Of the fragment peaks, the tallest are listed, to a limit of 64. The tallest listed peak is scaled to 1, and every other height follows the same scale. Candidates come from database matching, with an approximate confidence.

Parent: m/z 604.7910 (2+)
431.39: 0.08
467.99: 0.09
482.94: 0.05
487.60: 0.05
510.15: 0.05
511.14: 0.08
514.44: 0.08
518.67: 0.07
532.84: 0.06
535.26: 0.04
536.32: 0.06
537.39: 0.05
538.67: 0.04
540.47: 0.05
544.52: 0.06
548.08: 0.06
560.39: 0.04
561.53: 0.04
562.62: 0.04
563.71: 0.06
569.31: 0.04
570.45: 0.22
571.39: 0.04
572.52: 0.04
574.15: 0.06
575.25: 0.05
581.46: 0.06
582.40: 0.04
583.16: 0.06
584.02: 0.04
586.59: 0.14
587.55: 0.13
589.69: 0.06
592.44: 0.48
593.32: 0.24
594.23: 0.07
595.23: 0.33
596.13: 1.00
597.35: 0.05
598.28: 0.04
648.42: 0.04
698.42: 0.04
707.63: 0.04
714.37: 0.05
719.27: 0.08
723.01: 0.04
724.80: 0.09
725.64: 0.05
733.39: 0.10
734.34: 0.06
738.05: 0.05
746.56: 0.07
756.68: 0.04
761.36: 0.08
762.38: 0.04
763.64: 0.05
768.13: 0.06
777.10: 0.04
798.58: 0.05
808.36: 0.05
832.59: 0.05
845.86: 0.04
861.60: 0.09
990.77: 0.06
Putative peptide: AFEQGDLAAMR (99%)
Mods: none | Theoretical neutral mass: 1207.5656 Da | Bond coverage: 4 of 10 | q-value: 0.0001 | Measured neutral mass: 1207.567 Da | Order taken from the database: A1-E3, G5-D6, A8-R11
Fragment assignments: 733.39 [y7+], 861.60 [y8+], 648.42 [b6+], 761.36 [b7+], 596.13 [prec-H2O++], 762.38 [b7+ isotope]

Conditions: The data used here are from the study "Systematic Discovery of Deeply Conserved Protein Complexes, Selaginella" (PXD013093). Organism of origin: Selaginella moellendorffii. Recorded for this sample: run type: fraction series; material: green tissue; extract: native protein extract, size exclusion chromatography; fraction: SEC fraction 26. The protease here was trypsin. The mass spectrometer used for acquisition was Orbitrap Fusion Lumos. Fragments were measured at unit resolution, so match them within 0.5 m/z.